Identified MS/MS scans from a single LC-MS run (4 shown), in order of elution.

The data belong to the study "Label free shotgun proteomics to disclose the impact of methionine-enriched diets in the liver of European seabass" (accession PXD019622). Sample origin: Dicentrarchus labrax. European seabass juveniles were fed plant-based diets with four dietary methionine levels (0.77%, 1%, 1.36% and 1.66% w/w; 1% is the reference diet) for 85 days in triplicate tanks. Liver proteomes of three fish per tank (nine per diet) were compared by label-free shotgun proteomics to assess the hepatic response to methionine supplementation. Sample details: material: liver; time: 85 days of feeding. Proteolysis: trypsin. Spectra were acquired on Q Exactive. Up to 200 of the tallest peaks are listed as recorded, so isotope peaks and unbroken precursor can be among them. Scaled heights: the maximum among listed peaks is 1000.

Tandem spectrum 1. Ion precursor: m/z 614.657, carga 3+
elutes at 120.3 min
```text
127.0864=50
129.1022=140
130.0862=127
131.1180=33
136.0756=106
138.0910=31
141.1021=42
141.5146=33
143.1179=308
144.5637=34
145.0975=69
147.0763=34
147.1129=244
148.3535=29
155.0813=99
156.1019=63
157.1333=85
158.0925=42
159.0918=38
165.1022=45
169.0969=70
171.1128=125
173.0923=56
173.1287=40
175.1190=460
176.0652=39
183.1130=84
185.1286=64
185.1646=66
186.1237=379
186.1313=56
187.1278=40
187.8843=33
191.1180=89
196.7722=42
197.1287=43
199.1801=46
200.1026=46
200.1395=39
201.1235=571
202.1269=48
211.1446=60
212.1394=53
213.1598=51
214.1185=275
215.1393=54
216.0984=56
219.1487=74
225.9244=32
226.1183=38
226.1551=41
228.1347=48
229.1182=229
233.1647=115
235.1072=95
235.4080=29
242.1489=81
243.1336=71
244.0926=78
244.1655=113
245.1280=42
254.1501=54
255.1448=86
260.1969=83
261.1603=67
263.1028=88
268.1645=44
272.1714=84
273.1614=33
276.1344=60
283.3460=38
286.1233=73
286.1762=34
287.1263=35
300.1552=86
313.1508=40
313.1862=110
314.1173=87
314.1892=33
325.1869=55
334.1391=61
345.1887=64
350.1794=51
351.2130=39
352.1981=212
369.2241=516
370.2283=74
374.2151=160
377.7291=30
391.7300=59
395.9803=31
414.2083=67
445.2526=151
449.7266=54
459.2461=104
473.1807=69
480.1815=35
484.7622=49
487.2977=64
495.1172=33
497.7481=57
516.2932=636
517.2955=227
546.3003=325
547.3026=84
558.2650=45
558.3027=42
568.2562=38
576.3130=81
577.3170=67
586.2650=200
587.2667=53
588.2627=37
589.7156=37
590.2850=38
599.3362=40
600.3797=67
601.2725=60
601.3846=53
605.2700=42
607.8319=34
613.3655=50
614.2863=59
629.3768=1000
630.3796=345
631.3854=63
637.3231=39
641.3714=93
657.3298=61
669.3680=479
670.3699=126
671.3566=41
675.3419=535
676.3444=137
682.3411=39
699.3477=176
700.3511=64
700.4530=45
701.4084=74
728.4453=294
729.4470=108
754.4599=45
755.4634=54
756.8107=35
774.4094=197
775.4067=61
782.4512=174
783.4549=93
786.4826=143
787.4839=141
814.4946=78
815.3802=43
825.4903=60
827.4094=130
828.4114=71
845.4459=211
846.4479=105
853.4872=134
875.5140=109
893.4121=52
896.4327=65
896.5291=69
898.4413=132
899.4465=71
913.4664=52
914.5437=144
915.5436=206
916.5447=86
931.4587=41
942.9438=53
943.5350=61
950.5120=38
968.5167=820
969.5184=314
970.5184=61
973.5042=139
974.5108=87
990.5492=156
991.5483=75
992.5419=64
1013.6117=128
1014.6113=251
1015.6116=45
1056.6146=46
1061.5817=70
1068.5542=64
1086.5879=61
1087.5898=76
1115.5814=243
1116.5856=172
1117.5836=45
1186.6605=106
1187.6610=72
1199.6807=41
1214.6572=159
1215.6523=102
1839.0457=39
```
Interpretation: AVPGTGC[+57.0215]LLQAVETAAQR
Certainty: near certain, 99%
Mods: carbamidomethylation on C7; Bonds covered: 13 of 17; Species: Dicentrarchus labrax
Fragment assignments: y6 (675.34), y1 (175.12), y5 (546.30), a2 (143.12), y8 (845.45), y7 (774.41), y3 (374.22), y4 (445.25), y9 (973.50), y6 M+1 (676.34), b2 (171.11), y8 M+1 (846.45), y9 M+1 (974.51), y5 M+1 (547.30), y10 M+1 (1087.59), b11 (1068.55), y10 (1086.59), y6-H2O (657.33), y7 M+1 (775.41), b4 (325.19), b3 (268.16), y1-NH3 (158.09), y12-H2O(2+) (671.36), y11 (1199.68)

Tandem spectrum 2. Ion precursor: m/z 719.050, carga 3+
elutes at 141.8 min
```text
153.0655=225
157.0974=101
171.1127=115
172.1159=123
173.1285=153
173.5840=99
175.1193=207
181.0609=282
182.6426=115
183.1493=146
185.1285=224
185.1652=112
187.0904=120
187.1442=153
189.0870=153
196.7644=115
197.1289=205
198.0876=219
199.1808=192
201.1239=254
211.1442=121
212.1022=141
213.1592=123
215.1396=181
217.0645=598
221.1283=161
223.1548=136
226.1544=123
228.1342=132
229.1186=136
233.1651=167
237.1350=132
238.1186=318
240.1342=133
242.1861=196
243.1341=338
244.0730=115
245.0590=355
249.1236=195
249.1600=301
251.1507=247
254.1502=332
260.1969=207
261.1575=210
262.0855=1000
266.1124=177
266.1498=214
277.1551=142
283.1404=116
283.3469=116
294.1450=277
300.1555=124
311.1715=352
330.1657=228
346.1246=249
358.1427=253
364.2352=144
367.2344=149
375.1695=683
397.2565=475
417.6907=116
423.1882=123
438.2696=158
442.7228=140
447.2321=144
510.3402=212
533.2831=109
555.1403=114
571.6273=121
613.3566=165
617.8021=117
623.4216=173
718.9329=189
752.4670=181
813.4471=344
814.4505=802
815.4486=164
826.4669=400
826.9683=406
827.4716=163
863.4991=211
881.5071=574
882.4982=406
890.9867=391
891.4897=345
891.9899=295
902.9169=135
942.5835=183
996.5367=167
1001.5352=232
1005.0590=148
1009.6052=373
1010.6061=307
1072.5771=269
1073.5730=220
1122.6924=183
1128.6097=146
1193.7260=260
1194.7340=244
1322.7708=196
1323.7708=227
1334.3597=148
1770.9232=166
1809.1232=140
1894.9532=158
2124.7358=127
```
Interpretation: M[+15.9949]NLESEIEALKEELIHLK
Certainty: near certain, 99%
Mods: oxidation on M1; Bonds covered: 13 of 17; Species: Dicentrarchus labrax
Fragment assignments: b2 (262.09), b3 (375.17), y7 (881.51), y3 (397.26), y14(2+) M+1 (826.97), y14(2+) (826.47), y15(2+) (890.99), y8 (1009.61), b2-NH3 (245.06), b3-CH4SO (311.17), y15(2+) M+1 (891.49), y8 M+1 (1010.61), y15(2+) M+2 (891.99), y10 (1193.73), b3-NH3 (358.14), internal ESE (346.12), y10 M+1 (1194.73), internal LES (330.17), y11 M+1 (1323.77), b2-CH4SO (198.09), y4 (510.34), y7-H2O (863.50), y2 (260.20), y2-H2O (242.19), y11 (1322.77), y9 (1122.69), y6 (752.47), y5 (623.42), y14(2+) M+2 (827.47), internal LIH (364.24), b2-H2O (244.07)

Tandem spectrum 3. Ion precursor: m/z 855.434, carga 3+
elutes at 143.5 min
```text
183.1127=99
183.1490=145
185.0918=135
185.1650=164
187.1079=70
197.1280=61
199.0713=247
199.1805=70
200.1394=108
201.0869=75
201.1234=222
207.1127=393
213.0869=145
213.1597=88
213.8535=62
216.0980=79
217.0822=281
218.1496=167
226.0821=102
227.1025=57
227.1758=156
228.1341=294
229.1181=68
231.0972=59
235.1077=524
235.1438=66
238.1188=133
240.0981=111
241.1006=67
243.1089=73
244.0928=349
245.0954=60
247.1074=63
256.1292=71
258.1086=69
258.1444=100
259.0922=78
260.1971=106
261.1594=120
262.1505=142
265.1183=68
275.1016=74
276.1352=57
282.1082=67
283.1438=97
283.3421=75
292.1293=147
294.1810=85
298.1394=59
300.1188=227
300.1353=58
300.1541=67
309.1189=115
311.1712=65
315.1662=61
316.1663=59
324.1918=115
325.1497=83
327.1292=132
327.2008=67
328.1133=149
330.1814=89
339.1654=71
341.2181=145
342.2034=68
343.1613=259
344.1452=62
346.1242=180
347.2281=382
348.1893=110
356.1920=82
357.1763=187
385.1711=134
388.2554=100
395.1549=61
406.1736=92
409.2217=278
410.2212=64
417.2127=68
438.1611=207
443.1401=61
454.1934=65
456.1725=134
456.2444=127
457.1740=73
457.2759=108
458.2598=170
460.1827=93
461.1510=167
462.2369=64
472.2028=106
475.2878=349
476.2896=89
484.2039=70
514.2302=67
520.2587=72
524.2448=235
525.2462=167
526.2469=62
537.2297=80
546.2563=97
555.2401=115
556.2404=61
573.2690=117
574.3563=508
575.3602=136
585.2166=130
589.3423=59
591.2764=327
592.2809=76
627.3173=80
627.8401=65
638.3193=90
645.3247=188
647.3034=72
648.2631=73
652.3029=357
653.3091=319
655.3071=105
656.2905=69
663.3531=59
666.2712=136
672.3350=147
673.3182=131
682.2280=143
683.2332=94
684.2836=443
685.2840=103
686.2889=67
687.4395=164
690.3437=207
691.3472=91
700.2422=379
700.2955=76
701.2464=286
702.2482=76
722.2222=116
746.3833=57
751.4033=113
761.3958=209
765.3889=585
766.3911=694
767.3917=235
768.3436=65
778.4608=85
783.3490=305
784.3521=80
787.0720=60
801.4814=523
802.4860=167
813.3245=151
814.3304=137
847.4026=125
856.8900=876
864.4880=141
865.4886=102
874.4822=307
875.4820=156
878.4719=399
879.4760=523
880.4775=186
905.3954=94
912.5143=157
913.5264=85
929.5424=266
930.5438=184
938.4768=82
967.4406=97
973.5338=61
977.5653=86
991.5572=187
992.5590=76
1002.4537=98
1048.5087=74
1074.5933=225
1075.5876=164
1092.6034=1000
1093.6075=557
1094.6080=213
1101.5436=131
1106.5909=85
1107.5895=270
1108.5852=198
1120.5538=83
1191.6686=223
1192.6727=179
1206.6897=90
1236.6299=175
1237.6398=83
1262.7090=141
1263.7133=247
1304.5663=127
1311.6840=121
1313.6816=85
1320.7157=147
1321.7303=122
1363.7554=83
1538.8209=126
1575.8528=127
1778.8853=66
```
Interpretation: SFLNEVPDSPSAEVYQNIVQSIK
Certainty: near certain, 99%
Mods: none; Bonds covered: 15 of 22; Species: Dicentrarchus labrax
Fragment assignments: y9 (1092.60), y9 M+1 (1093.61), b2 (235.11), y7 (801.48), y5 (574.36), a2 (207.11), y3 (347.23), y4 (475.29), b5 (591.28), y8 (929.54), internal NEV (343.16), internal PDS (300.12), y9-H2O (1074.59), y10 (1191.67), y9 M+2 (1094.61), b6 (690.34), internal LNE (357.18), y8 M+1 (930.54), y10 M+1 (1192.67), y4-NH3 (458.26), y7 M+1 (802.49), y6 (687.44), y9-H2O M+1 (1075.59), y8-NH3 (912.51), y11 (1320.72), b6-H2O (672.34), internal IVQ (341.22), y5 M+1 (575.36), internal PSAE (385.17), internal PSA-H2O (238.12), b6-NH3 (673.32), internal LNEV (456.24), y11 M+1 (1321.73), b5-H2O (573.27), internal PDSPSA (555.24), b3 (348.19), y4-H2O (457.28), y2 (260.20), internal YQN (406.17), b6 M+1 (691.35), y4 M+1 (476.29), b3-H2O (330.18), internal NEV-H2O (325.15), internal QNI (356.19), b5 M+1 (592.28), internal PSAEVY (647.30), internal LNE-H2O (339.17), internal PSA (256.13), internal PDSPS (484.20), internal NIV (327.20), internal AEV (300.15), internal PDS-H2O (282.11), b4 (462.24), internal VQS (315.17), internal PDSPSA M+1 (556.24)

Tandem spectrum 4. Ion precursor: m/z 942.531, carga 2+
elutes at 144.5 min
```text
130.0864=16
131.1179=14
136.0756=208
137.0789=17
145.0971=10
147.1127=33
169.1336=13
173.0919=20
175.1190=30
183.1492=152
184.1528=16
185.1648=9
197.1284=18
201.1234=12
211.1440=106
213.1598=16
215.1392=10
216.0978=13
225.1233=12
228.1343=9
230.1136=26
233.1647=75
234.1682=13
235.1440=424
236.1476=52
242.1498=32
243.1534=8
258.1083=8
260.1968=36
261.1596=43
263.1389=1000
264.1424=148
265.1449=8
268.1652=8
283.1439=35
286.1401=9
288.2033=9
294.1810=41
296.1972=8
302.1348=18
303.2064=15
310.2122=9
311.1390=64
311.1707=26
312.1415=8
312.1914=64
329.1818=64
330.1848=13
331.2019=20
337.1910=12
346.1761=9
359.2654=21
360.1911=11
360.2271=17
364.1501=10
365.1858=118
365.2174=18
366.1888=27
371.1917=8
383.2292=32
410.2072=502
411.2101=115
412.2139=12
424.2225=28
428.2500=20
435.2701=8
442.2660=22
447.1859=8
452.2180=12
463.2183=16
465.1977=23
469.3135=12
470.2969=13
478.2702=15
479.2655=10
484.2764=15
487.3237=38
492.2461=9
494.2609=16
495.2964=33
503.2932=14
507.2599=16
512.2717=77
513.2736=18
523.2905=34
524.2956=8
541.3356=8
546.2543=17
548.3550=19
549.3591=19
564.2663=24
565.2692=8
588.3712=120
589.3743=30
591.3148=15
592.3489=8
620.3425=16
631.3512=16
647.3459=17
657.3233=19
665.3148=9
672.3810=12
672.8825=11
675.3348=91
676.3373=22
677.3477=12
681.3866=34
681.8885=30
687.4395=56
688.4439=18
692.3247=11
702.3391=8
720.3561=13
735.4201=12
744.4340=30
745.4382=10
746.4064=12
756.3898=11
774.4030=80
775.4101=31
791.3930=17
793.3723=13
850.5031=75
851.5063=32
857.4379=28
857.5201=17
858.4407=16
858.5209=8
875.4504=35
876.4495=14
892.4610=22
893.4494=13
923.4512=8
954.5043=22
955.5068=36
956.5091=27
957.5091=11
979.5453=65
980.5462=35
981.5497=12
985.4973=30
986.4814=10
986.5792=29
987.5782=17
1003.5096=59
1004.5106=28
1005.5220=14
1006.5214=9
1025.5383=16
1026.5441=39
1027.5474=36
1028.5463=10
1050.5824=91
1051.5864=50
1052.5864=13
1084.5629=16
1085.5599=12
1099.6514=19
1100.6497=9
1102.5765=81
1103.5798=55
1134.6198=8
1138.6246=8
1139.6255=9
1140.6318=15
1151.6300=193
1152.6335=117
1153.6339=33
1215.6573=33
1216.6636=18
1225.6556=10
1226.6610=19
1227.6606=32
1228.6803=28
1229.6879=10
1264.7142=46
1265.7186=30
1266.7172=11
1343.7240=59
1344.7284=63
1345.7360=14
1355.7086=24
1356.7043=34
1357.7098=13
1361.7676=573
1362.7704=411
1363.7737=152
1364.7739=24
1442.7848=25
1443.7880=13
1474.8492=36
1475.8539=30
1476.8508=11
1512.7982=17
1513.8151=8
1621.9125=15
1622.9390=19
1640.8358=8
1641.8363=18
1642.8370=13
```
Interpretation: VYFLPITAEYVTQVIK
Certainty: near certain, 99%
Mods: none; Bonds covered: 14 of 15; Species: Dicentrarchus labrax
Fragment assignments: b2 (263.14), y12 (1361.77), b3 (410.21), a2 (235.14), y12 M+1 (1362.77), immonium Y (136.08), y10 (1151.63), y12 M+2 (1363.77), internal LP-CO (183.15), b2 M+1 (264.14), y5 (588.37), y10 M+1 (1152.63), b3 M+1 (411.21), internal LP (211.14), y9 (1050.58), internal PITAEY (675.33), internal PITAE (512.27), y7 (850.50), internal FL-CO (233.16), y8 (979.55), internal PIT (312.19), internal VTQ (329.18), internal YF (311.14), y12-NH3 (1344.73), y6 (687.44), a2 M+1 (236.15), y9 M+1 (1051.59), y11 (1264.71), internal FL (261.16), internal PIT-H2O (294.18), y4 (487.32), y13 (1474.85), y2 (260.20), internal YF-CO (283.14), y8 M+1 (980.55), y12(2+) (681.39), b4 (523.29), y10 M+2 (1153.63), a4 (495.30), y1 (147.11), y7 M+1 (851.51), internal PITA (383.23), y12(2+) M+1 (681.89), y11 M+1 (1265.72), y13 M+1 (1475.85), y5 M+1 (589.37), internal YFL (424.22), internal TQ (230.11), internal VTQ-H2O (311.17), y12 M+3 (1364.77), internal TAEY (465.20), internal PITAEY M+1 (676.34), internal TQVI (442.27), y3 (359.27), internal VTQV (428.25), internal TA (173.09), y6 M+1 (688.44), internal TAE (302.13), internal IT-H2O (197.13), internal PITAE M+1 (513.27), immonium Y M+1 (137.08), internal LP-CO M+1 (184.15), internal AEYV (463.22), y1-NH3 (130.09), internal VI (213.16), b5 (620.34), y14 (1621.91), y12-NH3 M+1 (1345.74), internal FL-CO M+1 (234.17), y4-NH3 (470.30), internal VTQ M+1 (330.18), y9 M+2 (1052.59), y8 M+2 (981.55), y12-H2O(2+) (672.38), b3 M+2 (412.21), internal VT (201.12), y4-H2O (469.31), y12-H2O(2+) M+1 (672.88), y11 M+2 (1266.72), y13 M+2 (1476.85), internal AEY (364.15), internal TA-CO (145.10), internal IT (215.14), internal VI-CO (185.16), internal QV (228.13), internal YVTQ (492.25), internal YF M+1 (312.14), b4 M+1 (524.30), b2 M+2 (265.14), a5 (592.35)
Probable second peptide in the scan: IQEGVESLAGYADIFLR/2 at m/z 940.99, with y1 (175.12), b2 (242.15), y2 (288.20), b3 (371.19), y3 (435.27), y4 (548.36), y8 (954.50), y9 (1025.54), y10 (1138.62), y11 (1225.66)